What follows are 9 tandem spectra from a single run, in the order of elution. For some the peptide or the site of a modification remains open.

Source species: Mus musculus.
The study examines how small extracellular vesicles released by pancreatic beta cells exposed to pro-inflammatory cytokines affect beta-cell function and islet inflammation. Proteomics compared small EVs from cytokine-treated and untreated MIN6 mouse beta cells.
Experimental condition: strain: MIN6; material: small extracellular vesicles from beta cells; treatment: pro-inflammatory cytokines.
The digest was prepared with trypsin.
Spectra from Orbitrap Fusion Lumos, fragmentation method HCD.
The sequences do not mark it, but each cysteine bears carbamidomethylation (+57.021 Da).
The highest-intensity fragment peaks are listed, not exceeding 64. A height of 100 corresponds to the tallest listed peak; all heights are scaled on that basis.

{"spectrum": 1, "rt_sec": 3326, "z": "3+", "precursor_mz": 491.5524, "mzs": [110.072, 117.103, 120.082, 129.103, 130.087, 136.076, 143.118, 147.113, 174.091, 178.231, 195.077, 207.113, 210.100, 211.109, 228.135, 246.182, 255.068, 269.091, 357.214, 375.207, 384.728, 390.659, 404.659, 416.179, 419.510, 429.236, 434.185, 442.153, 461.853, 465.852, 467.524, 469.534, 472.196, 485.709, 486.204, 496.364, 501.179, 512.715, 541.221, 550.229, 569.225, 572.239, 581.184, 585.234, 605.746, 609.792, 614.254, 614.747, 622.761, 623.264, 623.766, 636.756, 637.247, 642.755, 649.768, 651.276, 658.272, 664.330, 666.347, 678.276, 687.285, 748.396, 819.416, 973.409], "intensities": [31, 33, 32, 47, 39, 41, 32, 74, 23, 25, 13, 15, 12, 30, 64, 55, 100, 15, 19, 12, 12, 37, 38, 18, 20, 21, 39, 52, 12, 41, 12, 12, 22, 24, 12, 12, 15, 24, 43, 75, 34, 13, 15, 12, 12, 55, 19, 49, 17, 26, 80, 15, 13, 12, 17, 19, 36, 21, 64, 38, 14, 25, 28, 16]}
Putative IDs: {"VQFELHYQEVK + an iron(III) ion in place of three protons (+52.911 Da) (site open)": "90%"}
Protein's organism: Mus musculus
Fragment assignments:
ion	m/z
y1	147.113
b2	228.135
y5	666.347
y2	246.182
y9-17(2+)	614.747
y1-18	129.103
imm(Y)	136.076
y1-17	130.087
imm(F)	120.082
imm(H)	110.072
b2-17	211.109
y9(2+)	623.264
y9-18(2+)	614.254
y3-18	357.214
y10(2+)	687.285
b3	375.207

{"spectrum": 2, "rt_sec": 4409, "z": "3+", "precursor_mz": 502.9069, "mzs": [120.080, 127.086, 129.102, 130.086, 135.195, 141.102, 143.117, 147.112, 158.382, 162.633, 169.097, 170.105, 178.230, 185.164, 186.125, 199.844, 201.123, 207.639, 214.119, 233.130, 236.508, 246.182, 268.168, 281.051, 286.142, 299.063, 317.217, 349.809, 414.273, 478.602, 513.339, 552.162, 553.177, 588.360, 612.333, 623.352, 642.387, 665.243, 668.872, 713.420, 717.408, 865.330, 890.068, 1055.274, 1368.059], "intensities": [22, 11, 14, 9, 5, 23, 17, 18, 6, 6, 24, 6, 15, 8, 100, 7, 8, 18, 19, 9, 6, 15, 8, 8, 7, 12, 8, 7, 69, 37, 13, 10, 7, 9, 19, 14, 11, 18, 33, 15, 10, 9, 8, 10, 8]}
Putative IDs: {"NVGLDIEAEVPAVK, carrying an iron(III) ion in place of three protons (+52.911 Da) at an undetermined site": "90%"}
Fragment assignments:
ion	m/z
a2	186.125
y4	414.273
int PA	169.097
int PA-28	141.102
b2	214.119
y4(2+)	207.639
y1	147.112
b6	665.243
y7	713.420
y2	246.182
y1-18	129.102
y5	513.339
y6	642.387
b5	552.162
y1-17	130.086
b8	865.330
y3	317.217
int VPA	268.168

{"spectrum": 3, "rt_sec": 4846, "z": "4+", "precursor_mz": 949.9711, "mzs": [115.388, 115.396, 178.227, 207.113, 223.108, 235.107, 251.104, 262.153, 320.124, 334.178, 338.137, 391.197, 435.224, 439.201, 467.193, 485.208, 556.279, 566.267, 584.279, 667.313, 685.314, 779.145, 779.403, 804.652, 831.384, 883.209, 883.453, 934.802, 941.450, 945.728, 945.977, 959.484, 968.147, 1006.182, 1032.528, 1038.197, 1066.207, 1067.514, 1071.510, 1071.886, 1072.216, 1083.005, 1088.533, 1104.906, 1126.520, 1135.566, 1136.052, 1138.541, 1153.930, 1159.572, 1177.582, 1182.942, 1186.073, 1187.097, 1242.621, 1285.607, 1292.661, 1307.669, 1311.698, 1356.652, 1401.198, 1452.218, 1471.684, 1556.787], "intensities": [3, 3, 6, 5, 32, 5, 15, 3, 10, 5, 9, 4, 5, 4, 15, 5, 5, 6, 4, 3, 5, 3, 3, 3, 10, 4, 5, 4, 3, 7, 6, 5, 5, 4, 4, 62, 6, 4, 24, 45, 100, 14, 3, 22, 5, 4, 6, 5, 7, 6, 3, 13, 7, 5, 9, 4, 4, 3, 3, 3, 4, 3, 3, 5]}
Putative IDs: {"SYSFVTPLTSMVITKPEGQEQSQVAEKPVEDESR": "99%"}
Elemental formula: C164H262N42O59S
Calculated monoisotopic mass: 3795.8513 Da
Cleavages seen: 17 of 33
Protein's organism: Bos taurus
Fragment assignments:
ion	m/z
y29(3+) 13C	1072.216
y28(3+)	1038.197
y29(3+)	1071.886
a2	223.108
y19(2+)	1071.510
y30(3+)	1104.906
b2	251.104
b4-18	467.193
y32(3+)	1182.942
y7	831.384
b3-18	320.124
y22(2+)	1242.621
b3	338.137
p-17(4+)	945.728
y31(3+)	1153.930
y21(2+)	1186.073
p-17(4+) 13C	945.977
y10	1159.572
b5-18	566.267
int SF	235.107
y26(3+)	968.147
int SF-28	207.113
b4	485.208
int SFVT	435.224
y8	959.484
a5	556.279
y28(2+)	1556.787
int SFV	334.178
b6	685.314
y20(2+)	1135.566
y25(2+)	1401.198
b5	584.279
y3	391.197
y21-17(2+)	1177.582
b6-18	667.313
y2	262.153
y9	1088.533

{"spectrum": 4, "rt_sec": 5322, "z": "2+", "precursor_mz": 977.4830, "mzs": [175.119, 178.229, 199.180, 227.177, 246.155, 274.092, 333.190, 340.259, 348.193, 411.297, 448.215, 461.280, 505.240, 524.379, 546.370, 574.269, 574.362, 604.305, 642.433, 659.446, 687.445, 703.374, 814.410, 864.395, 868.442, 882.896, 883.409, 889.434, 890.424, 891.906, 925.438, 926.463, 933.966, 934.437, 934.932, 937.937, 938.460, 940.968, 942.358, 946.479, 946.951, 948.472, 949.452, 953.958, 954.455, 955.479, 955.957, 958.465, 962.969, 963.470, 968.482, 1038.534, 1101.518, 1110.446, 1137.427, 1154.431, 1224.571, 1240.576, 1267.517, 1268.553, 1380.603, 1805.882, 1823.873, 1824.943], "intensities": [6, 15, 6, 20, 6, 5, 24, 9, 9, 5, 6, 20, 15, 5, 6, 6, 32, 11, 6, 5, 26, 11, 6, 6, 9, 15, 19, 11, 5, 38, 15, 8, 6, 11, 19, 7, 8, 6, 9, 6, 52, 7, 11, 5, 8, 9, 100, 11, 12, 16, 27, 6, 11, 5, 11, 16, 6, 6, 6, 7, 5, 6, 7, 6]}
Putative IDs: {"LLIYAILPDGEVVGDSAR plus an iron(III) ion in place of three protons (+52.911 Da), site not determined": "90%"}
Protein's organism: Bos taurus
Fragment assignments:
ion	m/z
b5	574.362
p-18(2+)	968.482
b6	687.445
y3	333.190
b2	227.177
int LIYA	461.280
y11	1154.431
y5	505.240
y7	703.374
y6	604.305
y9	889.434
b3	340.259
int IYA	348.193
y1	175.119
y16(2+)	864.395
a2	199.180
y12	1267.517
y4	448.215
a5	546.370
y2	246.155
y8-18	814.410
y13	1380.603
a6	659.446

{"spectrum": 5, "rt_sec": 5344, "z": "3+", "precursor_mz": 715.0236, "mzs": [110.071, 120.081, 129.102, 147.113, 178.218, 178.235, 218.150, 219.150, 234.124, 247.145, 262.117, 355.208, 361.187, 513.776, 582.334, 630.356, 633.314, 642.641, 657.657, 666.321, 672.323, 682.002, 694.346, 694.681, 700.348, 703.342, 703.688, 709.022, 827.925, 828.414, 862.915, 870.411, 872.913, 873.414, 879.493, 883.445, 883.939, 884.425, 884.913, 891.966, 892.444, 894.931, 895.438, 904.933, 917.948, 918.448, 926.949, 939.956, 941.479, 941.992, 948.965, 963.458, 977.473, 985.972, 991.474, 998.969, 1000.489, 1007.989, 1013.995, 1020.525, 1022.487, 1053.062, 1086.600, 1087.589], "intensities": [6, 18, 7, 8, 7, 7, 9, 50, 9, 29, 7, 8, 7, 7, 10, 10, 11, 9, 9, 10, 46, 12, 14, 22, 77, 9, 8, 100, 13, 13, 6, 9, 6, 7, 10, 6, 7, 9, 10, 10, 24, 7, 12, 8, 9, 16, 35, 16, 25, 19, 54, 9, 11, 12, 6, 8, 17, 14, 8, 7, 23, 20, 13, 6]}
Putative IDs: {"VFLENVIRDAVTYTEHAK with a calcium ion in place of two protons (+37.947 Da); the site is not settled": "20%", "VFLENVLRDAVTYTEHAK and a calcium ion in place of two protons (+37.947 Da), position not fixed by the fragments": "20%"}
Mass alone cannot separate the I and L versions.
Fragment assignments (first sequence):
ion	m/z
p-18(3+)	709.022
y16(2+)	948.965
a2	219.150
b2	247.145
y17(2+)	1022.487
imm(F)	120.081
y16-18(2+)	939.956
b9	1086.600
y17(3+)	682.002
b15(2+) 13C	895.438
y2	218.150
b16(2+)	963.458
b17(2+)	998.969
y1	147.113
y3	355.208
y17-17(2+)	1013.995
b15(2+)	894.931
y1-18	129.102
imm(H)	110.071

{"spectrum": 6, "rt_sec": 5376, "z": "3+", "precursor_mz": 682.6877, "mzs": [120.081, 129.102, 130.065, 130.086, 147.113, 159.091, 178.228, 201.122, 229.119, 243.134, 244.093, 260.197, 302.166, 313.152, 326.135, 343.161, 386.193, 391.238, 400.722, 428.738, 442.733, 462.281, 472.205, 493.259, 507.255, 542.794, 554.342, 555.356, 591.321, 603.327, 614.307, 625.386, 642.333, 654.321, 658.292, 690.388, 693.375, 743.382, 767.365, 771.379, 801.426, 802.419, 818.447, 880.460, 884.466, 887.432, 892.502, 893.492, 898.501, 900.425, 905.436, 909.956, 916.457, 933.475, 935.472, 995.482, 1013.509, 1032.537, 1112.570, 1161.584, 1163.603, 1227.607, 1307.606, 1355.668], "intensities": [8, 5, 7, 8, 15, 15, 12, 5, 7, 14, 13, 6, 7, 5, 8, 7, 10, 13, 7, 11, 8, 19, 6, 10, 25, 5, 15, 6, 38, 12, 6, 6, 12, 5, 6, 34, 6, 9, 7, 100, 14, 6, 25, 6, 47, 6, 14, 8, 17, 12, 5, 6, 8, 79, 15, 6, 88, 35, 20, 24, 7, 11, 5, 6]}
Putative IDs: {"LARDWEIEVDQVEAMIK with an M+1 precursor": "99%"}
Elemental formula: C90H145N23O29S
Calculated monoisotopic mass: 2044.0299 Da
Cleavages seen: 12 of 16
Protein's organism: Mus musculus
Fragment assignments:
ion	m/z
b6	771.379
b8	1013.509
y8	933.475
b7	884.466
y5	591.321
y9	1032.537
y6	690.388
y7	818.447
b8(2+)	507.255
y10	1161.584
b9	1112.570
y4	462.281
y1	147.113
imm(W)	159.091
y7-17	801.426
int EI	243.134
int DQ	244.093
y3	391.238
b5	642.333
b10	1227.607
b6(2+)	386.193
a6	743.382
y1-17	130.086
y8-17	916.457
b7(2+)	442.733
y7-18(2+)	400.722
int VDQ	343.161
int EV	229.119
b8-18	995.482
b10(2+)	614.307
int EVDQ	472.205
y2	260.197
b11	1355.668
y1-18	129.102
int EV-28	201.122

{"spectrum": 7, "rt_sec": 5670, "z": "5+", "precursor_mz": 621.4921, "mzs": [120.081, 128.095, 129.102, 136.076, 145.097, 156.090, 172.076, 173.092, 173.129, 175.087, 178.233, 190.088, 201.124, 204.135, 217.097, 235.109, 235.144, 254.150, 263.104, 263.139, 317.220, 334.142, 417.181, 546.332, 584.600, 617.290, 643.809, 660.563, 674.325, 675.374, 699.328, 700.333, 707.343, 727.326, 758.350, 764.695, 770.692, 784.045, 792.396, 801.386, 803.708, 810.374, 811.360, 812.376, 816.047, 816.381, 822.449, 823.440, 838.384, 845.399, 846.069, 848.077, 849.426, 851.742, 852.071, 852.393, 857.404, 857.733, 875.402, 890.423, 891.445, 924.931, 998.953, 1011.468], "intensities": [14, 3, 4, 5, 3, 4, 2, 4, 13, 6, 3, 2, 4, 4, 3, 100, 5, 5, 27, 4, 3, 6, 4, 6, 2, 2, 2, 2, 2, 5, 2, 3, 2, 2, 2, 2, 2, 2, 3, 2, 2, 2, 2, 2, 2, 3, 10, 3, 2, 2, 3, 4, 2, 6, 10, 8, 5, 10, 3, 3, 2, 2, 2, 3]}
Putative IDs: {"DFATVYVEAIKDSGRDYVAQFEASALGK with an iron(III) ion in place of three protons (+52.911 Da) (unlocalised)": "40%"}
Fragment assignments:
ion	m/z
a2	235.109
b2	263.104
imm(F)	120.081
int TV-28	173.129
y8	822.449
y23(3+) 13C	857.733
b3	334.142
y6	546.332
imm(Y)	136.076
int VY-28	235.144
y7	675.374
y23(3+)	857.404
int AT	173.092
y2	204.135
int TV	201.124
b4-18	417.181
y1-18	129.102
int VY	263.139
int AT-28	145.097
y3	317.220
y24(3+)	890.423
b21(3+)	810.374

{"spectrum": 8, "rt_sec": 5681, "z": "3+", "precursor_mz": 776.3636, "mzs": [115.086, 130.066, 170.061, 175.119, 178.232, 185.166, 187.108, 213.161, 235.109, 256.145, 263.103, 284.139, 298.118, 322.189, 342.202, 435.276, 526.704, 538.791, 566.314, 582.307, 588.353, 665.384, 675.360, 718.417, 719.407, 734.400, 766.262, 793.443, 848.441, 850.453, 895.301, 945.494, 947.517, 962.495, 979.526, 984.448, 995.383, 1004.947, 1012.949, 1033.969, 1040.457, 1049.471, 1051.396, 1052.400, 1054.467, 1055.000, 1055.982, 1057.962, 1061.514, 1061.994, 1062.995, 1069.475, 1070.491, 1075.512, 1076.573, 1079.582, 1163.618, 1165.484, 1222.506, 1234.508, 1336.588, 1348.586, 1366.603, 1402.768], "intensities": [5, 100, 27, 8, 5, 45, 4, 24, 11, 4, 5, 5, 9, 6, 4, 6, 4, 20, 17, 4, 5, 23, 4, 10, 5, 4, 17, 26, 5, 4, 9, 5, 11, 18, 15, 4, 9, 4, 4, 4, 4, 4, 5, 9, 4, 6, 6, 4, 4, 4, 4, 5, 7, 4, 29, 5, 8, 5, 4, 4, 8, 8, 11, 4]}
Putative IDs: {"IVEGQDAEVGLSPWQVMLFR plus an iron(III) ion in place of three protons (+52.911 Da), site not determined": "90%"}
Protein's organism: Bos taurus
Fragment assignments:
ion	m/z
a2	185.166
y8	1076.573
y6	793.443
b2	213.161
y5	665.384
y8(2+)	538.791
y7-17	962.495
b7	766.262
y4	566.314
y7	979.526
b8	895.301
y9	1163.618
y1	175.119
y3	435.276
y2	322.189
b10	1051.396
int PW	284.139
int PW-28	256.145
y9(2+)	582.307
y17-18(2+)	984.448
y18(2+)	1057.962
b3	342.202

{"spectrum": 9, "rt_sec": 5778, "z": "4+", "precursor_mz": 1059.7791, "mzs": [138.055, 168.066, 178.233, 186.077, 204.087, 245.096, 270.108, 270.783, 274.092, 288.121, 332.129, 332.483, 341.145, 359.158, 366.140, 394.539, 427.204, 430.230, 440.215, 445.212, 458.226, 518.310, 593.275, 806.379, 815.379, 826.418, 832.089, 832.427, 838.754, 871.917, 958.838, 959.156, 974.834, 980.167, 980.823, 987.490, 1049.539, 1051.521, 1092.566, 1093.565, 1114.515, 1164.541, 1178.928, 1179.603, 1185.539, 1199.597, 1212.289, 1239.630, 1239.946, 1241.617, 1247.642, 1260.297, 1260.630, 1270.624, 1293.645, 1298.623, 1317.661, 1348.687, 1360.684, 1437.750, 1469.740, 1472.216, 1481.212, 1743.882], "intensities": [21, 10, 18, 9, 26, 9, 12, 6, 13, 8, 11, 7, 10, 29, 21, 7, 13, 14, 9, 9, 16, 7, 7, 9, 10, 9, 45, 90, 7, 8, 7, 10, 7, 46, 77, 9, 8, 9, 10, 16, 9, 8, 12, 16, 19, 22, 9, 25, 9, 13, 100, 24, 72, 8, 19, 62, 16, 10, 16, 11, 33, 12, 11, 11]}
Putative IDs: {"GTEAVGSTFLEAIPM(ox)SLPPDVEFNRPFLCILYDRNTK plus a sodium ion in place of a proton (+21.982 Da), site not determined": "40%"}
Fragment assignments:
ion	m/z
y20(2+)	1247.642
y20(3+) 13C	832.427
y32(3+) 13C	1260.630
b13	1298.623
y24(3+)	980.167
y20(3+)	832.089
y24(2+)	1469.740
b4	359.158
y32(3+)	1260.297
b12	1185.539
b5	458.226
a5	430.230
b3-18	270.108
int PM(ox)S	332.129
b4-18	341.145
b5-18	440.215
b11	1114.515
y30(3+)	1212.289
int IPM(ox)S	445.212
b3	288.121
y4	518.310